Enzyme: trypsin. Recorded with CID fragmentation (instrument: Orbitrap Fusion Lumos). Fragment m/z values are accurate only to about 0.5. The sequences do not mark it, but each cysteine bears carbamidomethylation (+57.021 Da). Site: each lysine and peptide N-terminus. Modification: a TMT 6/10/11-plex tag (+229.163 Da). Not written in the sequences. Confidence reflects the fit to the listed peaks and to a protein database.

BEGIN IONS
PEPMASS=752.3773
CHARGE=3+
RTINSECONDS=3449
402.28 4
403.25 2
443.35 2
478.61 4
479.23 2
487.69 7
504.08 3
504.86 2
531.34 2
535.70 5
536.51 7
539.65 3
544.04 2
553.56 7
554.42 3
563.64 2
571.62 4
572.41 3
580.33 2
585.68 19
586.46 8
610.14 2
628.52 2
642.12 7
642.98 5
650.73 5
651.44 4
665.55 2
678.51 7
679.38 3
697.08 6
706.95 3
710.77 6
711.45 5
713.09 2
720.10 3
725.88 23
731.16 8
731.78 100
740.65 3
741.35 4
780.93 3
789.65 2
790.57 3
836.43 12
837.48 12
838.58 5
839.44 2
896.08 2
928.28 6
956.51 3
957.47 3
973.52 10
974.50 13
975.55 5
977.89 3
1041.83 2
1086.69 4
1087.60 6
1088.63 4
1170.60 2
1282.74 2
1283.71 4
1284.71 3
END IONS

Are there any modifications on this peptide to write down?
Yes, the following: oxidation on M4.

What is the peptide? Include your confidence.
{"NVHM[Oxidation]NDNVLHSAFEVGAR": "99%"}

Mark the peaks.
402.28 [y4], 678.51 [y6], 836.43 [y8], 973.52 [y9], 1086.69 [y10], 443.35 [b2], 580.33 [b3], 585.68 [b8²⁺], 1282.74 [b9], 789.65 [b12²⁺], 403.25 [y4+i], 679.38 [y6+i]

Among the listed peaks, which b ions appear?
b2, b3, b8, b9 and b12.

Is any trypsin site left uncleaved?
Missed cleavages: none.

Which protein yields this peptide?
GDP-L-fucose synthase (GFUS, Q13630), residues 90 to 107.

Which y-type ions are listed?
y4, y6, y8, y9 and y10.